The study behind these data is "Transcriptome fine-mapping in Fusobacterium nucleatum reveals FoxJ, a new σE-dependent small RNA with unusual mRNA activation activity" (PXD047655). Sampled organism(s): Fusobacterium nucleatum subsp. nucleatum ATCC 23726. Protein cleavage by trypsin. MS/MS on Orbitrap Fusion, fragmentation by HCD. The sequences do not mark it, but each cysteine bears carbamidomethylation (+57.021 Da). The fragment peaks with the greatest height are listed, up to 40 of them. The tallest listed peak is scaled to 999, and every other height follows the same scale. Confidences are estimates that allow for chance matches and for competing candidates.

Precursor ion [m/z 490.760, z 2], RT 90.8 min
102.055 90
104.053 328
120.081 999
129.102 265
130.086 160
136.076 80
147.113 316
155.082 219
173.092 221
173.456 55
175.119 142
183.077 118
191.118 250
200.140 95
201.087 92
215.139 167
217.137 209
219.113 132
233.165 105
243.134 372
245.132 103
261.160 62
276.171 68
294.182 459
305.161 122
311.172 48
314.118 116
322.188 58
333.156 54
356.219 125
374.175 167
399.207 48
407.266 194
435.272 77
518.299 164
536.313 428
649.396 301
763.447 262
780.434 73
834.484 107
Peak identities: 102.055 [a1] | 104.053 [imm M] | 120.081 [imm F] | 129.102 [y1-H2O] | 130.086 [y1-NH3] | 147.113 [y1] | 173.092 [a2] | 183.077 [b2-H2O] | 201.087 [b2] | 215.139 [int(IE-CO)] | 217.137 [int(MI-CO)] | 233.165 [int(LF-CO)] | 243.134 [int(IE)] | 245.132 [int(MI)] | 261.160 [int(LF)] | 276.171 [y2-H2O] | 294.182 [y2] | 314.118 [b3-H2O] | 356.219 [int(IEL)] | 374.175 [int(MIE)] | 407.266 [y3] | 518.299 [y4-H2O] | 536.313 [y4] | 649.396 [y5] | 780.434 [y6]
Best hit: EAMIELFK, probability 35%; else EAMLELFK, probability 30%; else EAMIEIFK, probability 30%
Measured neutral mass: 979.505 Da
Apparently also in the isolation window: FANLTIFR, charge 2, m/z 491.28; its peaks: 175.119 [y1] | 219.113 [b2] | 322.188 [y2] | 333.156 [b3] | 435.272 [y3] | 763.447 [y6] | 834.484 [y7]